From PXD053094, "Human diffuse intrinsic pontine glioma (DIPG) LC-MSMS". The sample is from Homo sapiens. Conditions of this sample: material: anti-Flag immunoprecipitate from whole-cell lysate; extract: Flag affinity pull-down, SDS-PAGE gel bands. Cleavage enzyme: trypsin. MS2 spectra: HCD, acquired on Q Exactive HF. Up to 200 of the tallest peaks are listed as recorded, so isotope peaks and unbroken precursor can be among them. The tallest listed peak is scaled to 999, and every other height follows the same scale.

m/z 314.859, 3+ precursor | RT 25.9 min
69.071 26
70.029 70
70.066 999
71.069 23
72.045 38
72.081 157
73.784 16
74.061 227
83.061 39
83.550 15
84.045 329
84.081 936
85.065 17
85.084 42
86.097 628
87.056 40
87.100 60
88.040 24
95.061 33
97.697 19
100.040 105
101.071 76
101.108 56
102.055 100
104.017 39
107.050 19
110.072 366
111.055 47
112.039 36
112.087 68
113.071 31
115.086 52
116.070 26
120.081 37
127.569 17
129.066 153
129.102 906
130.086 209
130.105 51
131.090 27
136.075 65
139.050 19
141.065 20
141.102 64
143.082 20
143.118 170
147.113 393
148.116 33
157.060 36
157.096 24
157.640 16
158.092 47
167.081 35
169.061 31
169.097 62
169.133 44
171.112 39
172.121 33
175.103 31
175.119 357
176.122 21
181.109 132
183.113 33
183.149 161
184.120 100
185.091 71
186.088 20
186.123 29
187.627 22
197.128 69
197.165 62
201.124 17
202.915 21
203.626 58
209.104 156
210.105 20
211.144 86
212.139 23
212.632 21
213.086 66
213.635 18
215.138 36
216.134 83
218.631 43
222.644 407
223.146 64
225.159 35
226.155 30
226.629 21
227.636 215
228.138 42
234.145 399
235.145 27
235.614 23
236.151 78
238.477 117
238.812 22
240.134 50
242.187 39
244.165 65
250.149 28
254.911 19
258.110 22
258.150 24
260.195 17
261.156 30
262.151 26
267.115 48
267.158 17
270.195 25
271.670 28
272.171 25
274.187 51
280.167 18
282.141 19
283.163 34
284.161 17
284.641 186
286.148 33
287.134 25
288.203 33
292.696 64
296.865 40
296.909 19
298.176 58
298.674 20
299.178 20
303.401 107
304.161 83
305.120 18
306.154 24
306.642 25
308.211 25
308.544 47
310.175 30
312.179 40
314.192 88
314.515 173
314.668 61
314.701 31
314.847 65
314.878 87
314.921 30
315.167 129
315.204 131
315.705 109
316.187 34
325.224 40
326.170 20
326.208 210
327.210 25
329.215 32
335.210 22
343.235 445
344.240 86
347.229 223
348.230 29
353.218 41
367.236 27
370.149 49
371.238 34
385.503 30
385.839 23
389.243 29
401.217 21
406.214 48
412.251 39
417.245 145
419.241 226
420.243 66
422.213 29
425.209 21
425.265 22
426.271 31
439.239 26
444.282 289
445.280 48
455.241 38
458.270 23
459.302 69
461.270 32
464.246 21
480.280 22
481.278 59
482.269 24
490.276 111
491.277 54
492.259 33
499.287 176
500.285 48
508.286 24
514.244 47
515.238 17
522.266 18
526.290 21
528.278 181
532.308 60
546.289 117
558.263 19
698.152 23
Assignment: GAALVSPISK (prob. 98%)
Theoretical neutral mass: 941.5546 Da
Intensity explained: 42%
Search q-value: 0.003
Protein's organism: Homo sapiens
Observed mass: 941.555 Da
Order not fixed by the main ion series: G1-A2, A3-V5
Peak assignments:
| m/z | ion |
|---|---|
| 70.066 | imm P |
| 71.069 | imm P M+1 |
| 72.081 | imm V |
| 74.061 | y1++ |
| 84.081 | imm K-NH3 |
| 85.084 | imm K-NH3 M+1 |
| 86.097 | imm L/I |
| 87.100 | imm L/I M+1 |
| 101.071 | a2 |
| 101.108 | imm K |
| 111.055 | b2-H2O |
| 129.066 | b2 |
| 129.102 | y1-H2O |
| 130.086 | y1-NH3 |
| 130.105 | y1-H2O M+1 |
| 131.090 | y1-NH3 M+1 |
| 147.113 | y1 |
| 148.116 | y1 M+1 |
| 216.134 | y2-H2O |
| 222.644 | y4++ |
| 223.146 | y4++ M+1 |
| 234.145 | y2 |
| 235.145 | y2 M+1 |
| 272.171 | y8+++ |
| 280.167 | internal SPI-H2O |
| 284.161 | internal VSP |
| 298.176 | internal SPI |
| 299.178 | internal SPI M+1 |
| 329.215 | y3-H2O |
| 347.229 | y3 |
| 348.230 | y3 M+1 |
| 412.251 | b5 |
| 426.271 | y4-H2O |
| 444.282 | y4 |
| 481.278 | b6-H2O |
| 499.287 | b6 |